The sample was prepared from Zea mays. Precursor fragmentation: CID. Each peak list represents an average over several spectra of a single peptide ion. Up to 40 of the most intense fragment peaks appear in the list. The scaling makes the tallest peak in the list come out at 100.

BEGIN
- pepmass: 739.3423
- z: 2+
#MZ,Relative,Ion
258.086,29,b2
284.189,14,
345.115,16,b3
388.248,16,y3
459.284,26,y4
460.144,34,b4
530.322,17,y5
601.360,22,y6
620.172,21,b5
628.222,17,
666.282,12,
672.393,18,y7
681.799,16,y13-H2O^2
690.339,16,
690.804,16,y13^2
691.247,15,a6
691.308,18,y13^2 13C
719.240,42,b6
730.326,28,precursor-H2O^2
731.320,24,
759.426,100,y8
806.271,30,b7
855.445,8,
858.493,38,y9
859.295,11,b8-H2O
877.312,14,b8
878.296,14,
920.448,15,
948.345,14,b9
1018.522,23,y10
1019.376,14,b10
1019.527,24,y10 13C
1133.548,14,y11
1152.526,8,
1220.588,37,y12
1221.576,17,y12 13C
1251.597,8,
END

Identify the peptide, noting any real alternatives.
PC[Carbamidomethyl]SDC[Carbamidomethyl]VSAAAAQLK - very strong

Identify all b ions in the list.
b2, b3, b4, b5, b6, b7, b8, b9 and b10.

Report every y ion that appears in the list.
y3, y4, y5, y6, y7, y8, y9, y10, y11, y12 and y13.